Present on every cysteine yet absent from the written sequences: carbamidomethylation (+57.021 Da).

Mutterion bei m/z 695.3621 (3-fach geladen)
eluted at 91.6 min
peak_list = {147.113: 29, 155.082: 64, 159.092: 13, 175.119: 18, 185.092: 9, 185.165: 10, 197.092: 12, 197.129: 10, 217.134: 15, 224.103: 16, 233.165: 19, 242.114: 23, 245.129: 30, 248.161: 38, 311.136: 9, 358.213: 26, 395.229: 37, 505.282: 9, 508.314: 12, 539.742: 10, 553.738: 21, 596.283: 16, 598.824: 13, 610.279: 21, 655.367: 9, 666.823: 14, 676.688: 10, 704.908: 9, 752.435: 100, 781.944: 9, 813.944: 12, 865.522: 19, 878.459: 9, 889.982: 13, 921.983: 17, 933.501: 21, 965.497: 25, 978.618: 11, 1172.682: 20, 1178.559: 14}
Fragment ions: 147.113 y1 | 248.161 y2 | 395.229 y3 | 508.314 y4 | 752.435 y6 | 865.522 y7 | 1172.682 y10 | 704.908 y12^2+ | 813.944 y14^2+ | 878.459 y15^2+ | 921.983 y16^2+ | 965.497 y17^2+ | 155.082 b2 | 242.114 b3 | 553.738 b11^2+ | 610.279 b12^2+ | 666.823 b13^2+ | 781.944 y14-64^2+ | 889.982 y16-64^2+ | 933.501 y17-64^2+ | 224.103 b3-18 | 311.136 b4-18 | 185.092 int(PS) | 217.134 int(PF-28) | 245.129 int(PF) | 358.213 int(IPF) | 505.282 int(PFIF)
Rank 1: GPSSEAM[+15.9949]HVGHLIPFIFTK
Confidence: confident, 99%
Modifications: oxidation on M7; Formula: C96H146N24O26S; Taxon: Homo sapiens; Measured neutral mass: 2083.064 Da; Order not fixed by the main ion series: G1-P2, A6-M7, H8-V9, G10-H11, P14-F15

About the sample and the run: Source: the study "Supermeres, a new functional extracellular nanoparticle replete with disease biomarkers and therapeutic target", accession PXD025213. Organism: Homo sapiens. Digested with trypsin. For these measurements the instrument was Q Exactive Plus and fragmentation was done by HCD.